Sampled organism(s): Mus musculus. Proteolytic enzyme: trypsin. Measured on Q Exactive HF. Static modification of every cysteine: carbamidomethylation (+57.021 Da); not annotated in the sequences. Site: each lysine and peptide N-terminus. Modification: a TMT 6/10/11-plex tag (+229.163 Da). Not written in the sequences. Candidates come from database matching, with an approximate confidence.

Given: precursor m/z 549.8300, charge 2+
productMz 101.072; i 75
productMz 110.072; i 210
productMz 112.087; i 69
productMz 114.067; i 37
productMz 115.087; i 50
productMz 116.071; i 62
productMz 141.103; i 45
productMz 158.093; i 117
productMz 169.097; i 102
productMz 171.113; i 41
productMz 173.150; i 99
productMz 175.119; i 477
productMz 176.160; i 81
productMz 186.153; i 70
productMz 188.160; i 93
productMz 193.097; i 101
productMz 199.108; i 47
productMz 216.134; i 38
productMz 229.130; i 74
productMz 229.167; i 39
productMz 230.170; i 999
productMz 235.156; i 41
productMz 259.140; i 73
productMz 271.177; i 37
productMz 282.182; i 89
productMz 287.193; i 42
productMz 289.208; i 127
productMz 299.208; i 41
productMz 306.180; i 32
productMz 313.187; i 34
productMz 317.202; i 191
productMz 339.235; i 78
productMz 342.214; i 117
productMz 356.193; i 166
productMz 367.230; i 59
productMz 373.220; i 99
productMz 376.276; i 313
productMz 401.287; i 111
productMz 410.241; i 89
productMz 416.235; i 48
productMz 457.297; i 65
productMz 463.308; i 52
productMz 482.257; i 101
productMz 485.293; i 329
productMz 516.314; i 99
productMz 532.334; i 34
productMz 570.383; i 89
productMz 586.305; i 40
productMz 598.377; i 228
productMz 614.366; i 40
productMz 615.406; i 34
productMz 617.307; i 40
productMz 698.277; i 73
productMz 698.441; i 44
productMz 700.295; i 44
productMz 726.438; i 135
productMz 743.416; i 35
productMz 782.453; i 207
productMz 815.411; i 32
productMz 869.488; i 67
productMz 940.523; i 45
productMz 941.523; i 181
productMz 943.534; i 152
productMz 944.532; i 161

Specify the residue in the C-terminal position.
Arginine, R.

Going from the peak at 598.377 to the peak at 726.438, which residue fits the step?
The separation is 128.061, consistent with glutamine (Q) at residue mass 128.059.

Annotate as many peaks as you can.
175.119	y_1
373.220	y_3
614.366	y_5
782.453	y_7
317.202	b_1
485.293	b_3
598.377	b_4
726.438	b_5
158.093	y_1-NH3
259.140	y_2-NH3
356.193	y_3-NH3
289.208	a_1
457.297	a_3
570.383	a_4
698.441	a_5
282.182	PAL internal
313.187	ALQ internal
410.241	PALQ internal
101.072	Imm-Q
112.087	Imm-R-NH3
230.170	tag ion

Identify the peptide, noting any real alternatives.
1) SPALQPTR | highly likely, 90%

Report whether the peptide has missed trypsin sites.
Missed cleavages: none.

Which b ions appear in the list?
b1, b3, b4 and b5.